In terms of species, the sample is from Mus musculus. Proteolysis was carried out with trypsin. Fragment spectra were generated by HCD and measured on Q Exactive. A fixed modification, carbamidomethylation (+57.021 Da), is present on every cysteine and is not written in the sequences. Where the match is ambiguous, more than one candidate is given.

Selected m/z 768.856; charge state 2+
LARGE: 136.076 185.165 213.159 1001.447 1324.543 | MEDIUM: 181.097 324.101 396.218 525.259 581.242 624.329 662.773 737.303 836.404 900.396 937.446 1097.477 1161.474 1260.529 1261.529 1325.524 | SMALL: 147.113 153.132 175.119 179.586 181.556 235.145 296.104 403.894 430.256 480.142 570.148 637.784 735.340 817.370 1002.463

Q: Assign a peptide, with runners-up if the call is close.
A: IVYCTM[Oxidation]EVEGGEK[Label:13C(6)]
Confidence: very high, 99%
Runners-up: -

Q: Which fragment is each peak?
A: 136.08 imm(Y), 153.13 y(1), 185.17 a(2), 213.16 b(2), 296.10 int. YC-CO, 324.10 int. YC, 396.22 y(4), 525.26 y(5), 581.24 y(10)^2, 624.33 y(6), 662.77 y(11)^2, 836.40 y(8)-CH4SO, 900.40 y(8), 937.45 y(9)-CH4SO, 1001.45 y(9), 1097.48 y(10)-CH4SO, 1161.47 y(10), 1324.54 y(11)

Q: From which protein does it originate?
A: Calcium-dependent secretion activator 1 (Cadps, Q80TJ1), residues 416 to 428; the same sequence is also encoded elsewhere (other genes: 1).

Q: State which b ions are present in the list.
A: b2.